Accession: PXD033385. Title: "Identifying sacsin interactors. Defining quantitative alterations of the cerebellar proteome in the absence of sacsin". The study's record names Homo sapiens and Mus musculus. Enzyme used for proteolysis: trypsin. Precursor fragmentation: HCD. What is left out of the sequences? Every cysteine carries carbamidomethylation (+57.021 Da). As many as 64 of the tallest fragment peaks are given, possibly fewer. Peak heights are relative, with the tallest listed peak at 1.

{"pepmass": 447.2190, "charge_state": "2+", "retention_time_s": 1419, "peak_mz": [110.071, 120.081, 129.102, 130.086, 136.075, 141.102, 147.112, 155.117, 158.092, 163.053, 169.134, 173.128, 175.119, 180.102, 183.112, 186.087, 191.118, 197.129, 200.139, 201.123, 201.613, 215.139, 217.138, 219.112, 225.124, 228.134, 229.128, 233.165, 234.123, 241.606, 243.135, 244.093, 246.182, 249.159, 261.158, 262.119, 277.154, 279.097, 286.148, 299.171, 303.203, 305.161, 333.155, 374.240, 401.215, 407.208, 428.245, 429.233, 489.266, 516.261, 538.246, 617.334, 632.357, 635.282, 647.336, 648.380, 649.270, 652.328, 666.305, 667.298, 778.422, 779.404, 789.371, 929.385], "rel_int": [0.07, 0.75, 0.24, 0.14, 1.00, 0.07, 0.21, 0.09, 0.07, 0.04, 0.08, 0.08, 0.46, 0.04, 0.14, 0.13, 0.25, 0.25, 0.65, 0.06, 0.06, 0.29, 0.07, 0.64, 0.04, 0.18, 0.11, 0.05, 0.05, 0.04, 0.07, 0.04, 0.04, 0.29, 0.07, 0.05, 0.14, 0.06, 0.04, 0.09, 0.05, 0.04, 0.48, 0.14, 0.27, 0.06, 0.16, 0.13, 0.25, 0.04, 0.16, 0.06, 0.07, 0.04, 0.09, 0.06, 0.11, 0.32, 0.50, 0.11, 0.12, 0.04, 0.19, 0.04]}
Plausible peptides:
1) NIQMMTR, probability 0.99
Mods: none
Chemical formula: C35H64N12O11S2
Monoisotopic mass: 892.4259 Da
Error: -2.7 ppm
Matched intensity: 19%
Bonds covered: 4 of 6
Residues whose order the peaks leave open: N1-I2, M5-T6
Peak identities:
ion	m/z
y1-NH3	158.092
y1	175.119
a2	200.139
b2	228.134
y3	407.208
y4	538.246
y5	666.305